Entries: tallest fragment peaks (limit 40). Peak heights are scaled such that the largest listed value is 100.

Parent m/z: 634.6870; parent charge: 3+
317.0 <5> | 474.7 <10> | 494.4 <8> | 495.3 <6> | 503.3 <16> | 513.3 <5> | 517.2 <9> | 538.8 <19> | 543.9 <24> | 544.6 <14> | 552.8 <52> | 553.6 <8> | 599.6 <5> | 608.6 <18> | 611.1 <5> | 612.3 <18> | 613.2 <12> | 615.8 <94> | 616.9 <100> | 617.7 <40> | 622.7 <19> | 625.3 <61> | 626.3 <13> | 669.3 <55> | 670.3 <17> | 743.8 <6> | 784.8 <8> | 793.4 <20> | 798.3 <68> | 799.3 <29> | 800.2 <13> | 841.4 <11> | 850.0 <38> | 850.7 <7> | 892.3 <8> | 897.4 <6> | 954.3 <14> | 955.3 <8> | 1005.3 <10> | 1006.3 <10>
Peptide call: APTHTIAANAGVEGPVVIGK (90%)
PTMs: none
Matched intensity: 57%
Cleavages seen: 10 of 19
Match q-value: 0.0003
Neutral mass: 1901.039 Da
Marked peaks: y3 = 317.0, b10²⁺ = 474.7, b11²⁺ = 503.3, y11²⁺ = 513.3, b12-H2O²⁺ = 543.9, b12²⁺ = 552.8, y19³⁺ = 611.1, y6 = 612.3, b13²⁺ = 616.9, y7 = 669.3, y7 isotope = 670.3, b16²⁺ = 743.8, b17²⁺ = 793.4, y8 = 798.3, y8 isotope = 799.3, b18²⁺ = 850.0, y9 = 897.4, y10 = 954.3, y10 isotope = 955.3, b11 = 1005.3

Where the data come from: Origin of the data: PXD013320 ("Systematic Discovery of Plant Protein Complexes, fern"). Sample: Ceratopteris richardii. Recorded for this sample: run type: fraction series; material: frond extract; extract: native extract, size exclusion chromatography. Proteolysis was carried out with trypsin. MS used: Orbitrap Fusion. The fragment scans are low resolution (about ±0.5 m/z).